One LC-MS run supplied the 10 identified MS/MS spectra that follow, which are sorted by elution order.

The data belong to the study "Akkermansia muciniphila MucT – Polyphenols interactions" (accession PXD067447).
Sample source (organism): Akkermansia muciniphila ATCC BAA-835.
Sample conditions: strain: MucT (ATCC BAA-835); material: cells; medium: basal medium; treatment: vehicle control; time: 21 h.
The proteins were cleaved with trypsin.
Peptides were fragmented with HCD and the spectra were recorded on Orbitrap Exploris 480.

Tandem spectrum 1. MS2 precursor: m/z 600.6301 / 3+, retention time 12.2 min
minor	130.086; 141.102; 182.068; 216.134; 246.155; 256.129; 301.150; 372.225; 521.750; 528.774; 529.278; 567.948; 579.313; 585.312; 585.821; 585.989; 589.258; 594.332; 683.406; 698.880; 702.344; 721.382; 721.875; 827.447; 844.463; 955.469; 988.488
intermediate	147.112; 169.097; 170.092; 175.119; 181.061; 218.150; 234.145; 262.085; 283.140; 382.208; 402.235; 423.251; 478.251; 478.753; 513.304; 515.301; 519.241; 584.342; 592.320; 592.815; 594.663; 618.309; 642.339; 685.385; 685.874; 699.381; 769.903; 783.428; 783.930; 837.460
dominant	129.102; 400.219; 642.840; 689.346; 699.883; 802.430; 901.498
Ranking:
* NM[+15.9949]PAYEQLPKEHQAK (prob. 90%)
Modifications: oxidation on M2 | Intensity explained: 16% | Protein: Lipoprotein (Amuc_0897, B2UQJ5) | Location: 32-46 | Organism: Akkermansia muciniphila | Order taken from the database: N1-M2, A4-L8, P9-Q13
Fragment annotation: 129.102 y1-H2O; 130.086 y1-NH3; 147.112 y1; 218.150 y2; 262.085 b2; 721.382 y12 2+; 769.903 y13 2+; 837.460 y7
Probably mixed in: GDKVLAVGDEAK (2+, m/z 601.33): 301.150 b3; 400.219 b4; 513.304 b5; 519.241 y5; 584.342 b6; 618.309 y6; 683.406 b7; 689.346 y7; 802.430 y8; 901.498 y9

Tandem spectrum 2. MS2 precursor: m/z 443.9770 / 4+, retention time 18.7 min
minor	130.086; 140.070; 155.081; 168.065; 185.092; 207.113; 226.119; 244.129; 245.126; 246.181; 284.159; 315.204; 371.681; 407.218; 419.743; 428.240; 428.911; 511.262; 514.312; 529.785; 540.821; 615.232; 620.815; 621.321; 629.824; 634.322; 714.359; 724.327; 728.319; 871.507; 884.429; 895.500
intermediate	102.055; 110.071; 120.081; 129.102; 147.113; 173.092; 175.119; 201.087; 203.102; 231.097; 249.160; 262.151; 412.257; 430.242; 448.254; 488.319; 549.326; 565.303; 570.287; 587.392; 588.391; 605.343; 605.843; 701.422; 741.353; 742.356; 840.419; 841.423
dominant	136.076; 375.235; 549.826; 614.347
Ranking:
* YLDKNPGGYCHIPPAK (prob. 90%)
Modifications: none | Intensity explained: 18% | Protein: Multifunctional fusion protein (msrB, B2UQK3) | Location: 191-206 | Organism: Akkermansia muciniphila | Order taken from the database: Y1-N5, P6-I12, P14-A15
Fragment annotation: 110.071 imm H; 129.102 y1-H2O; 130.086 y1-NH3; 136.076 imm Y; 147.113 y1; 249.160 a2; 315.204 y3; 412.257 y4; 570.287 y11 2+; 634.322 b5
Probably mixed in: TEARGPEVILSR (3+, m/z 443.25): 175.119 y1; 231.097 b2; 262.151 y2; 375.235 y3; 488.319 y4; 587.392 y5; 741.353 b7; 840.419 b8

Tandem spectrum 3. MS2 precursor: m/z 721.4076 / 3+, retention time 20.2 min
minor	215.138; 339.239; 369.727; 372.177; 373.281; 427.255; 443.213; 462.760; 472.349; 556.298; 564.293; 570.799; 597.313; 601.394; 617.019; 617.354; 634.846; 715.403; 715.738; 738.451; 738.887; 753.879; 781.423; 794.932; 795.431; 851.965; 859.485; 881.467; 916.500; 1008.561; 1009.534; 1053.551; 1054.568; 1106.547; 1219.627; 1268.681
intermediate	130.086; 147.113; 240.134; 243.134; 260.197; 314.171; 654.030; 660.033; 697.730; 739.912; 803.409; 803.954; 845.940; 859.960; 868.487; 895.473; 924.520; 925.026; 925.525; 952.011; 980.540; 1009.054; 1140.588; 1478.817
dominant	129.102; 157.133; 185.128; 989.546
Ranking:
* AIELEKPIKSEGEHEVIIK (prob. 99%)
Modifications: none | Intensity explained: 85% | Protein: Large ribosomal subunit protein bL9 (rplI, B2URE5) | Location: 116-134 | Organism: Akkermansia muciniphila | Order taken from the database: P7-I8, G12-E13
Fragment annotation: 129.102 y1-H2O; 130.086 y1-NH3; 147.113 y1; 157.133 a2; 185.128 b2; 215.138 internal IE-CO; 243.134 internal IE; 260.197 y2; 314.171 b3; 339.239 internal KPI; 369.727 y6 2+; 372.177 internal ELE; 373.281 y3; 427.255 b4; 462.760 y8 2+; 472.349 y4; 556.298 b5; 570.799 y10 2+; 601.394 y5; 617.019 y16 3+; 617.354 y16 3+ isotope; 634.846 y11 2+; 660.033 y17 3+; 697.730 y18 3+; 715.403 prec-H2O 3+; 715.738 prec-NH3 3+; 738.451 y6; 739.912 y13 2+; 803.954 y14 2+; 845.940 b15 2+; 859.485 y15-H2O 2+; 859.960 y15-NH3 2+; 868.487 y15 2+; 895.473 b16 2+; 924.520 y8; 925.026 y16 2+; 925.525 y16 2+ isotope; 952.011 b17 2+; 980.540 y17-H2O 2+; 989.546 y17 2+; 1008.561 b18 2+; 1053.551 y9; 1140.588 y10; 1268.681 y11; 1478.817 y13

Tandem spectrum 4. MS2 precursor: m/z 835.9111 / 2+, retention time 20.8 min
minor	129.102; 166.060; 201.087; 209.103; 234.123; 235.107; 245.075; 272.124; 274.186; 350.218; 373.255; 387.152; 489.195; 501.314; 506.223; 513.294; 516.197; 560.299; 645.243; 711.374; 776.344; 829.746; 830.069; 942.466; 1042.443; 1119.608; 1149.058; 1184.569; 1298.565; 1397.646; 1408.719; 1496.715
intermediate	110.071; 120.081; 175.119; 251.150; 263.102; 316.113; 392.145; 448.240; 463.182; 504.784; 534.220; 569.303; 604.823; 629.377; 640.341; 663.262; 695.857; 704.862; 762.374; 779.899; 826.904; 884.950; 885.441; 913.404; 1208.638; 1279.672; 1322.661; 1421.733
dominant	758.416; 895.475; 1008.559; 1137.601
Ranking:
* FDEAAELHEQQVVR (prob. 99%)
Modifications: none | Intensity explained: 80% | Protein: Uncharacterized protein (Amuc_0919, B2UQL6) | Location: 49-62 | Organism: Akkermansia muciniphila | Order taken from the database: none
Fragment annotation: 110.071 imm H; 120.081 imm F; 175.119 y1; 201.087 internal EA; 235.107 a2; 245.075 internal DE; 251.150 internal LH; 263.102 b2; 272.124 internal EAA; 274.186 y2; 316.113 internal DEA; 373.255 y3; 387.152 internal DEAA; 392.145 b3; 448.240 y7 2+; 463.182 b4; 501.314 y4; 504.784 y8 2+; 506.223 a5; 534.220 b5; 560.299 y9-H2O 2+; 569.303 y9 2+; 604.823 y10 2+; 629.377 y5; 640.341 y11 2+; 663.262 b6; 695.857 y12-H2O 2+; 704.862 y12 2+; 758.416 y6; 762.374 y13 2+; 776.344 b7; 826.904 prec-H2O 2+; 895.475 y7; 913.404 b8; 1008.559 y8; 1042.443 b9; 1137.601 y9; 1208.638 y10; 1279.672 y11; 1298.565 b11; 1408.719 y12

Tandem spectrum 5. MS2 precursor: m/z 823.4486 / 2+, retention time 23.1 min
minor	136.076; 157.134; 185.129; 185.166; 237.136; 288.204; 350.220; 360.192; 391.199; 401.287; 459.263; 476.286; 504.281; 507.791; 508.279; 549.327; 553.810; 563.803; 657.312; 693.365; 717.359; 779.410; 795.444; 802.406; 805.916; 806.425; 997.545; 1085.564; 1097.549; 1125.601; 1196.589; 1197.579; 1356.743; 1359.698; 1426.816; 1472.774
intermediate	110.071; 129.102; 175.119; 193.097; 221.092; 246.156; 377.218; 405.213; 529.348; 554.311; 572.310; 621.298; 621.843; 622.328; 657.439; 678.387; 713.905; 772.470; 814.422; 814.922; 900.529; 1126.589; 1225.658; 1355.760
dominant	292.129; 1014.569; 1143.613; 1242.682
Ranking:
* GYALVENQNKQLIR (prob. 90%)
Modifications: none | Intensity explained: 31% | Protein: Exodeoxyribonuclease 7 large subunit (xseA, A0A6N2ULD8) | Location: 413-426 | Organism: Akkermansia muciniphila | Order taken from the database: G1-Y2, E6-N9
Fragment annotation: 136.076 imm Y; 175.119 y1; 193.097 a2; 221.092 b2; 288.204 y2; 292.129 b3; 377.218 a4; 401.287 y3; 405.213 b4; 476.286 a5; 504.281 b5; 529.348 y4; 657.439 y5; 1125.601 y9-NH3

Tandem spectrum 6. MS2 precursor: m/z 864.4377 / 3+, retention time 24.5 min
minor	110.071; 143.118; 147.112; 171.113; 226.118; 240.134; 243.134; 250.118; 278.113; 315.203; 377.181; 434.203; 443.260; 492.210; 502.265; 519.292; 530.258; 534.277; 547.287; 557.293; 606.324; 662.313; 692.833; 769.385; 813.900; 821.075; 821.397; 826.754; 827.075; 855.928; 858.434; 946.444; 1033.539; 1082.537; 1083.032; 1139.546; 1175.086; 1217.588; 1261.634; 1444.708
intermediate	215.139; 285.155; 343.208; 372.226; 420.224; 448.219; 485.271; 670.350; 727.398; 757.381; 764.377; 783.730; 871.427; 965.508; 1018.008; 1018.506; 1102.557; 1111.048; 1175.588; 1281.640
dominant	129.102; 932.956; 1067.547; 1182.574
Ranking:
* LEKGEGLPQYMKDHPVYYAGPAK (prob. 99%)
Modifications: none | Intensity explained: 43% | Protein: Fumarate hydratase class I (Amuc_2144, B2UPS4) | Location: 403-425 | Organism: Akkermansia muciniphila | Order taken from the database: L1-E2, G6-L7, P8-K12, P15-V16, P21-A22
Fragment annotation: 110.071 imm H; 129.102 y1-H2O; 147.112 y1; 215.139 a2; 226.118 internal AGP; 243.134 b2; 315.203 y3; 372.226 y4; 443.260 y5; 502.265 internal LPQY; 557.293 b5; 606.324 y6; 727.398 b7; 769.385 y7; 783.730 y21 3+; 813.900 b14 2+; 858.434 prec-H2O 3+; 932.956 y16 2+; 965.508 y9; 1018.008 y18 2+; 1018.506 y18 2+ isotope; 1082.537 y19 2+; 1083.032 y19 2+ isotope; 1102.557 y10; 1111.048 y20 2+; 1175.086 y21 2+; 1175.588 y21 2+ isotope; 1217.588 y11
Probably mixed in: GINYVDPVNSPETPAR (2+, m/z 864.93): 171.113 b2; 285.155 b3; 343.208 y3; 448.219 b4; 547.287 b5; 662.313 b6; 670.350 y6; 757.381 y7; 871.427 y8; 1067.547 y10; 1182.574 y11; 1281.640 y12; 1444.708 y13

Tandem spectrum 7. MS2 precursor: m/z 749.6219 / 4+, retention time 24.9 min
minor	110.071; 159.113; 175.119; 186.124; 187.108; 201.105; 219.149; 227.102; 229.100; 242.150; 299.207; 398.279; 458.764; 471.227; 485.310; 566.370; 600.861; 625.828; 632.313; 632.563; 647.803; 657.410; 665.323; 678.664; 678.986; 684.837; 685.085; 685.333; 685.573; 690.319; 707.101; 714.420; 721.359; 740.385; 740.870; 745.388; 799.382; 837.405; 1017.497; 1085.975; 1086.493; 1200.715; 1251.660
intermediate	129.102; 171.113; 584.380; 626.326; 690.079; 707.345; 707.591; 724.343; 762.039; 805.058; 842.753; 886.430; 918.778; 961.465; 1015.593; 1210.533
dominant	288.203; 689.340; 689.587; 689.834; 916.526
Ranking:
* LGAPMIELHTGCFANHSGRERTEELAR (prob. 90%)
Modifications: none | Intensity explained: 45% | Protein: Pyridoxine 5'-phosphate synthase (pdxJ, B2URE7) | Location: 151-177 | Organism: Akkermansia muciniphila | Order taken from the database: T10-A14, N15-A26
Fragment annotation: 110.071 imm H; 171.113 b2; 175.119 y1; 242.150 b3; 471.227 internal PMIE; 678.664 y18 3+; 689.340 y24 4+; 689.587 y24 4+ isotope; 689.834 y24 4+ 2nd isotope; 690.079 y24 4+ 3rd isotope; 721.359 b14 2+; 724.343 y19 3+; 762.039 y20 3+; 805.058 y21 3+; 842.753 y22 3+; 886.430 y23 3+; 918.778 y24 3+; 961.465 y26 3+
Probably mixed in: SVIGKVPPGTIIYR (2+, m/z 750.45): 187.108 b2; 485.310 b5; 584.380 b6; 916.526 y8; 1015.593 y9; 1200.715 y11

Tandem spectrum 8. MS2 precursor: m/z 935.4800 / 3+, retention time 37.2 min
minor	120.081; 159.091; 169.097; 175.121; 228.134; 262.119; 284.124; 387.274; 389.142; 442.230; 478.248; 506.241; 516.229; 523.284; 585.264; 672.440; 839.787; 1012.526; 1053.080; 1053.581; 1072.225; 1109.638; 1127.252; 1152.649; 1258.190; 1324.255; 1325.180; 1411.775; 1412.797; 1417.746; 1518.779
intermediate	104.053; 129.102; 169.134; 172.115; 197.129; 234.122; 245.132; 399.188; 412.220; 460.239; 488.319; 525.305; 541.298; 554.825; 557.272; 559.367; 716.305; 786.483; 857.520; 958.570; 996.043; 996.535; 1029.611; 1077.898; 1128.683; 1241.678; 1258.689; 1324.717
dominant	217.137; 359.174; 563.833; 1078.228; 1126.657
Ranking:
* TTSGLVSMSNGQTEGLDPATANLATVIR (prob. 90%)
Modifications: none | Intensity explained: 37% | Protein: Cell division protein FtsA (Amuc_1101, B2UR42) | Location: 214-241 | Organism: Akkermansia muciniphila | Order taken from the database: T1-L5, V6-E14, G15-L16, L23-A24, V26-I27
Fragment annotation: 104.053 imm M; 175.121 y1; 284.124 internal DPA; 387.274 y3; 442.230 b5-H2O; 460.239 b5; 488.319 y4; 541.298 b6-H2O; 554.825 y11-H2O 2+; 563.833 y11 2+; 672.440 y6; 786.483 y7; 857.520 y8; 958.570 y9; 1029.611 y10; 1109.638 y11-NH3; 1126.657 y11; 1241.678 y12; 1411.775 y14

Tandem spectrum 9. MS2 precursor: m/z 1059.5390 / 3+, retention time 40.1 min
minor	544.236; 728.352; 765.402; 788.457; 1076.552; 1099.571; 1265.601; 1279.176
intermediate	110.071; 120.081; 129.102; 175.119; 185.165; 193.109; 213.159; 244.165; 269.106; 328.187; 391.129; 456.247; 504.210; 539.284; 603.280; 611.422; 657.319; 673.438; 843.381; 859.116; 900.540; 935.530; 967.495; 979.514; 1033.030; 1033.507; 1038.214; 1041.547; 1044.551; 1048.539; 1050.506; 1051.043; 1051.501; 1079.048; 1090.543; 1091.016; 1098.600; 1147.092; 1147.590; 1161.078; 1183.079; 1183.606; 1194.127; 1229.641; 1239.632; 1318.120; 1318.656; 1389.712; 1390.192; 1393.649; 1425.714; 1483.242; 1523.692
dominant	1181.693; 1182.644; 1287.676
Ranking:
* LVDAGM[+15.9949]PLALDMGSDVEHQPAISSDLPIIR (prob. 90%)
Modifications: oxidation on M6 | Intensity explained: 43% | Protein: Enolase C-terminal domain-containing protein (Amuc_1816, B2UN23) | Location: 190-219 | Organism: Akkermansia muciniphila | Order taken from the database: L1-V2, P7-A9, G13-Q19, P20-D25, L26-I29
Fragment annotation: 110.071 imm H; 175.119 y1; 185.165 a2; 213.159 b2; 328.187 b3; 391.129 internal DAGM[+15.9949]; 456.247 b5; 539.284 b6-CH4SO; 603.280 b6; 611.422 y5; 967.495 y18 2+; 979.514 b10-H2O; 1033.030 y19 2+; 1038.214 prec-CH4SO 3+; 1090.543 y20 2+; 1147.092 y21 2+; 1147.590 y21 2+ isotope; 1181.693 y11; 1279.176 y24-NH3 2+; 1287.676 y24 2+; 1389.712 y26 2+

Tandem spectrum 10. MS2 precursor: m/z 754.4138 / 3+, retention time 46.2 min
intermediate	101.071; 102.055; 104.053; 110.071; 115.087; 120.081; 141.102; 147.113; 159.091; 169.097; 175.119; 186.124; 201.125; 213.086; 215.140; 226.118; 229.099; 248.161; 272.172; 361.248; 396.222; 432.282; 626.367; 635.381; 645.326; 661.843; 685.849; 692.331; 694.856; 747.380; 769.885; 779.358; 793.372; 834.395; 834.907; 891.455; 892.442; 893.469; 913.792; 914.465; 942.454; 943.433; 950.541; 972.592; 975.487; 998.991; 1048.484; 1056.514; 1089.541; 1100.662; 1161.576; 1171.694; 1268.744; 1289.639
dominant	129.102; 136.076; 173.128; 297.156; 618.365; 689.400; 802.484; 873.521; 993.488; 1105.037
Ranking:
* TVGDKYDITPAQVALAWAITK (prob. 99%)
Modifications: none | Intensity explained: 63% | Protein: Aldo/keto reductase (Amuc_1807, B2UN14) | Location: 241-261 | Organism: Akkermansia muciniphila | Order taken from the database: T1-V2, G3-D7
Fragment annotation: 101.071 imm Q; 129.102 y1-H2O; 136.076 imm Y; 141.102 internal PA-CO; 147.113 y1; 159.091 imm W; 169.097 internal PA; 173.128 a2; 201.125 b2; 215.140 internal IT; 248.161 y2; 297.156 internal PAQ; 361.248 y3; 432.282 y4; 618.365 y5; 626.367 y12-NH3 2+; 645.326 b12 2+; 685.849 b13-H2O 2+; 689.400 y6; 694.856 b13 2+; 779.358 b7; 802.484 y7; 873.521 y8; 892.442 b8; 972.592 y9; 975.487 b9-H2O; 993.488 b9; 1100.662 y10; 1161.576 b11; 1171.694 y11; 1268.744 y12; 1289.639 b12